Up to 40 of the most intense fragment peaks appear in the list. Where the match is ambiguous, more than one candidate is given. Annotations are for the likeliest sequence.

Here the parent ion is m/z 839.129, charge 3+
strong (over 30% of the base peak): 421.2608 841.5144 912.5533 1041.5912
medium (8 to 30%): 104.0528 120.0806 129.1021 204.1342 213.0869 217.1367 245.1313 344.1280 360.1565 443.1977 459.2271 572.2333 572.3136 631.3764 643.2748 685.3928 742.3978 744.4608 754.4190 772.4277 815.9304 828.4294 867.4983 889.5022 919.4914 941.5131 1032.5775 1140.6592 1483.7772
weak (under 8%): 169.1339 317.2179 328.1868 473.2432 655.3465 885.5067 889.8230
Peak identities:
204.13  y_2
317.22  y_3
631.38  y_7
744.46  y_8
841.51  y_9
421.26  y_9^2+
912.55  y_10
1041.59  y_11
1140.66  y_12
1483.78  y_15
742.40  y_15^2+
815.93  y_16^2+
245.13  b_2
473.24  b_4
572.31  b_5
685.39  b_6
772.43  b_7
885.51  b_8
1032.58  b_9
129.10  y_1-18
754.42  b_7-18
867.50  b_8-18
217.14  a_2
213.09  int. PD
328.19  int. IDV
344.13  int. PDM
360.16  int. MID
443.20  int. PDMV
459.23  int. MIDV
643.27  int. PDMVEA
104.05  immonium M
120.08  immonium F
Best hit: LMIDVLSLFPDMVEAPLGGSILGK
Confidence in the match: strong
Formula: C115H191N25O33S2 | Theoretical neutral mass: 2514.3478 Da | Backbone bonds with an ion: 15 of 23 | From protein: tRNA (guanine-N(1)-)-methyltransferase (trmD, B2UMD8) | Location: 5-28 | Organism: Akkermansia muciniphila | Observed mass: 2514.365 Da | Order not fixed by the main ion series: L1-M2, I3-D4, P10-M12, G18-I21, G23-K24

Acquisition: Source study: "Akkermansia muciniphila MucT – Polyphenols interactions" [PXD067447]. The sample was taken from Akkermansia muciniphila ATCC BAA-835. Conditions of this sample: strain: MucT (ATCC BAA-835); material: cells; medium: basal medium; treatment: vehicle control; time: 12 h. Digest: trypsin. Fragmentation was carried out by HCD, with Orbitrap Exploris 480 as the instrument.